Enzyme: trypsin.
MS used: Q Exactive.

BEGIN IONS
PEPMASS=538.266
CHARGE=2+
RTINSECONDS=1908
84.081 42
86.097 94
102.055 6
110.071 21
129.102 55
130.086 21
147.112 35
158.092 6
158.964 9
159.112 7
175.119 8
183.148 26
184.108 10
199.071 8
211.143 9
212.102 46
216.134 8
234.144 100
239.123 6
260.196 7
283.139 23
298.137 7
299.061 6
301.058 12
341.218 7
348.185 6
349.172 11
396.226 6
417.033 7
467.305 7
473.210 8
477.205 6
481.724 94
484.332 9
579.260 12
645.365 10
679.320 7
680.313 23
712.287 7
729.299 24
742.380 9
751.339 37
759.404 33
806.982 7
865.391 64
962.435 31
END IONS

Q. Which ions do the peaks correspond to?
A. K-NH3 immonium = 84.081 | L/I immonium = 86.097 | E immonium = 102.055 | y1-H2O = 129.102 | y1-NH3 = 130.086 | y1 = 147.112 | a2 = 183.148 | int PN-CO = 184.108 | b2 = 211.143 | int PN = 212.102 | y2-H2O = 216.134 | y2 = 234.144 | int PNA = 283.139 | y3 = 349.172 | b4 = 396.226 | y9-NH3²⁺ = 473.210 | y9²⁺ = 481.724 | y5 = 579.260 | y6 = 680.313 | y7 = 751.339 | y8 = 865.391 | y9 = 962.435

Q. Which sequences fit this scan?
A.
#1 IPNATTEN(deam)SK 98%

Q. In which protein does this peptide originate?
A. Protein ECM21 (ECM21, P38167), residues 1053 to 1062.

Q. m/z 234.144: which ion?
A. The signal at m/z 234.144 is annotated y2: the last 2 residues (SK), charge 1+.

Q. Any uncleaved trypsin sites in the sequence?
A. No, none.

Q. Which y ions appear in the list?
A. y1, y2, y3, y5, y6, y7, y8 and y9.